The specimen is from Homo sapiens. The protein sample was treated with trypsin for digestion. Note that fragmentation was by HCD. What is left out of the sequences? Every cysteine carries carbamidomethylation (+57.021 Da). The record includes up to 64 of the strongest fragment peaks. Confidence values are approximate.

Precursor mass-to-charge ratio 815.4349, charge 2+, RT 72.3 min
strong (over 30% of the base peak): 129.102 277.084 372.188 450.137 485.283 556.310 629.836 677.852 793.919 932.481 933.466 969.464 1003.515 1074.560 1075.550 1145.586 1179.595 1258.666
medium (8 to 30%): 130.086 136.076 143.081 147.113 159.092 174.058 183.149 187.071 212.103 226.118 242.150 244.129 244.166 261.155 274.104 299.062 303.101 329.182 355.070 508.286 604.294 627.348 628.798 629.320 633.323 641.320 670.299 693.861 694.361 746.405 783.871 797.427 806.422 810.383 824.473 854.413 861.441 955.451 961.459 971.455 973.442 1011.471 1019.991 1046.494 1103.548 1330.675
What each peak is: 633.323: y(5) | 746.405: y(6) +L | 861.441: y(7) +D | 932.481: y(8) +A | 1003.515: y(9) +A | 1074.560: y(10) +A | 1145.586: y(11) +A | 1258.666: y(12) +L | 629.836: y(12)^2+ | 693.861: y(13)^2+ +Q | 244.129: b(2) +(carb)-SL | 372.188: b(3) +Q | 556.310: b(5) +LA | 627.348: b(6) +A | 226.118: b(2)-18 | 806.422: prec-18^2+ | 694.361: y(13)^2+ iso1
Best hit: (carb)-SLQLAAAADLSENKR - 99%
PTMs: carbamylation on the N-terminus
Theoretical neutral mass: 1628.8482 Da
Precursor mass error: +4.3 ppm
Share of listed intensity explained: 37%
Cleavages seen: 9 of 14
From protein: PR domain zinc finger protein 2 (PRDM2, Q13029)
Organism: Homo sapiens
Residues whose order the peaks leave open: S1-L2, S11-R15